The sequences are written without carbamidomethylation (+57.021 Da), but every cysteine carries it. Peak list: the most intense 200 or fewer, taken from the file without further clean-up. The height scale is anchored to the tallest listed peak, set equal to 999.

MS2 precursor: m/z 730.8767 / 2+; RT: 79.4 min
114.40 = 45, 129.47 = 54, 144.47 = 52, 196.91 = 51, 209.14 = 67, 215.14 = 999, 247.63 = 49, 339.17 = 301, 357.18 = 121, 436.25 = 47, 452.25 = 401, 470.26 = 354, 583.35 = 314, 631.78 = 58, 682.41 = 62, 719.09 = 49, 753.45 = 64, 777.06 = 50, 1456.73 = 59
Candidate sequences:
#1 [Acetyl]-LGGSLIVAFEGCPV | 0.40
#2 something else | 0.60
Labelled peaks: y2 = 215.14; b4-H2O = 339.17; b4 = 357.18; b5-H2O = 452.25; b5 = 470.26; b6 = 583.35; b7 = 682.41; b8 = 753.45

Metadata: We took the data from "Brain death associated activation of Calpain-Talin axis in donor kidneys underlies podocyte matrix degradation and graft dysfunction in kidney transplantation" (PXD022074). Origin (species): Homo sapiens. The sample: run type: fraction series; material: kidney cortex biopsy, pooled; fraction: gel slice 21. Proteins were cut into peptides with trypsin. Acquisition instrument: Q Exactive HF.